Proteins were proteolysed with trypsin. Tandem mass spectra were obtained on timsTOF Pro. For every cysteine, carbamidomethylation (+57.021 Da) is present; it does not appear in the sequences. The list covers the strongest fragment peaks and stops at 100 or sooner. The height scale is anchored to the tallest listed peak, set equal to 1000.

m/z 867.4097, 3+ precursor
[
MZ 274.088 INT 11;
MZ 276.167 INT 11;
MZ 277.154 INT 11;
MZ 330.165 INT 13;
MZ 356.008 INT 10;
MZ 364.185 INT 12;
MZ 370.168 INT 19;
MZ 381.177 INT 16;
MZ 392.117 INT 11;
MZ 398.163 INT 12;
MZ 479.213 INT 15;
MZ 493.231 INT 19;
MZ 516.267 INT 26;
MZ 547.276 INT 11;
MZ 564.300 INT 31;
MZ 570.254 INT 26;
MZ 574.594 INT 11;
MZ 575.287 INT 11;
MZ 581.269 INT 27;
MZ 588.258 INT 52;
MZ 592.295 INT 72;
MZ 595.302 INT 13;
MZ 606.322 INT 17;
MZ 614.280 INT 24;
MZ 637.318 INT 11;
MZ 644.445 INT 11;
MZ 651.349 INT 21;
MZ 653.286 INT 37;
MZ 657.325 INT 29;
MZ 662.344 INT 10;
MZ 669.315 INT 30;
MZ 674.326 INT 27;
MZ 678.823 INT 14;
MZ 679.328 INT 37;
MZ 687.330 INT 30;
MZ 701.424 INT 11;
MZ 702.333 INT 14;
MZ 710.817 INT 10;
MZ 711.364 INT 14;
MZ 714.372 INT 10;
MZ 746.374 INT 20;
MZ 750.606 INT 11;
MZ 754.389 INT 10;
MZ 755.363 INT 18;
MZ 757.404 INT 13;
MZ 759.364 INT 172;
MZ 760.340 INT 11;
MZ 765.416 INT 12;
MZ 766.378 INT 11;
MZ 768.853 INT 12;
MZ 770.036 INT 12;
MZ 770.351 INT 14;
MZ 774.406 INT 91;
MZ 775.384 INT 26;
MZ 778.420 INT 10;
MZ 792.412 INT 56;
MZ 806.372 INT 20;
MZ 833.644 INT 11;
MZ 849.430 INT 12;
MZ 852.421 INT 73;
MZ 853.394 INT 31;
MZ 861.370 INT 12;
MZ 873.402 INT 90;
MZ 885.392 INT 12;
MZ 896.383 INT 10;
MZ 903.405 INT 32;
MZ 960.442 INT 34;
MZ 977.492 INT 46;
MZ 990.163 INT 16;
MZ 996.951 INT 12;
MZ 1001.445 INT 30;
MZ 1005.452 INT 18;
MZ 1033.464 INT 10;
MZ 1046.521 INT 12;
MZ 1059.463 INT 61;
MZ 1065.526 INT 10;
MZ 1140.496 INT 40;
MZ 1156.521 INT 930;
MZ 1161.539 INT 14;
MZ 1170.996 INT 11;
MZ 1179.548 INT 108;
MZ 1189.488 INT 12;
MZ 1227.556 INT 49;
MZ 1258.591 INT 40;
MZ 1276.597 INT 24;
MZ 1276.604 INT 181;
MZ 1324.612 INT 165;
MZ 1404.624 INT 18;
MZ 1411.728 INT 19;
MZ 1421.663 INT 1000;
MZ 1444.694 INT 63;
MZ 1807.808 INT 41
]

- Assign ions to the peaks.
  276.167: y2 +TR
759.364: y6
873.402: y7 +N
1059.463: y9 +GE
1156.521: y10 +P
1227.556: y11 +A
614.280: y11²⁺
1324.612: y12 +P
1421.663: y13 +P
768.853: y14²⁺ +D
277.154: b2 +YL
364.185: b3 +S
493.231: b4 +E
592.295: b5 +V
679.328: b6 +S
792.412: b7 +L
849.430: b8 +G
977.492: b9 +Q
1179.548: b11 +SD
1276.604: b12 +P
1444.694: b14 +PA
570.254: y10-NH3²⁺
1404.624: y13-NH3
702.333: y13-H2O²⁺
760.340: y14-NH3²⁺
896.383: y17-NH3²⁺
774.406: b7-H2O
1046.521: b10-H2O
1161.539: b11-H2O
1258.591: b12-H2O
564.300: a5
330.165: internal-LSE
381.177: internal-DPPA
398.163: internal-PGEN

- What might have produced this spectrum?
  YLSEVSLGQSDPPAPGENPQEETR 99%

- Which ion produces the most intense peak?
  The peak at m/z 1421.663 comes from y13, that is, the last 13 residues (PPAPGENPQEETR), charge 1+.